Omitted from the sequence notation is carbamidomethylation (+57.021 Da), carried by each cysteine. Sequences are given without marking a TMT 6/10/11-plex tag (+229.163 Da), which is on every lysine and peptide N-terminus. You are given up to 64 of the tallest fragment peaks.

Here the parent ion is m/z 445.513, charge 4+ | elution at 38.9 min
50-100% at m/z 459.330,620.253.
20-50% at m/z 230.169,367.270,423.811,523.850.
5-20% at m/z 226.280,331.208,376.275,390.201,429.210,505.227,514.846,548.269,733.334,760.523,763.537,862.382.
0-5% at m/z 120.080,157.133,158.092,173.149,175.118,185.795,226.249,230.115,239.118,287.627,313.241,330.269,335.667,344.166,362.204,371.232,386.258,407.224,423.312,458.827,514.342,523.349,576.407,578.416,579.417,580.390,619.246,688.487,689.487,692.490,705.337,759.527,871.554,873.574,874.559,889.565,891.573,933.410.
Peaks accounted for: intact tag (230.169); a1 (362.204); y2 2+ (367.270); y1 (376.275); b1 (390.201); y3 2+ (423.811); y4 2+ (459.330); b2 (505.227); y5-H2O 2+ (514.846); y5 2+ (523.850); y6 2+ (580.390); b3 (620.253); a4 (705.337); b4 (733.334); b5 (862.382); b6 (933.410)
Plausible peptides:
#1 CDDLEALKK [very strong]
Formula: C69[13C]12H138N15[15N]3O23S | Calculated mass: 1778.0217 Da | Cleavages seen: 8 of 8 | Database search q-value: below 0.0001 | Protein: Integrin beta-1 (ITGB1, P05556) | Location: 64-72 | Precursor neutral mass: 1778.023 Da | Order taken from the database: none

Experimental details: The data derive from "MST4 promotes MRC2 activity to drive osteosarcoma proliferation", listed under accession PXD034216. Origin (species): Homo sapiens. Sample details: strain: SaOS-2; material: osteosarcoma cells; tmt mix: MST4 overexpression and empty vector control, three replicates each. Digested with trypsin. Data were collected with HCD fragmentation on Orbitrap Fusion.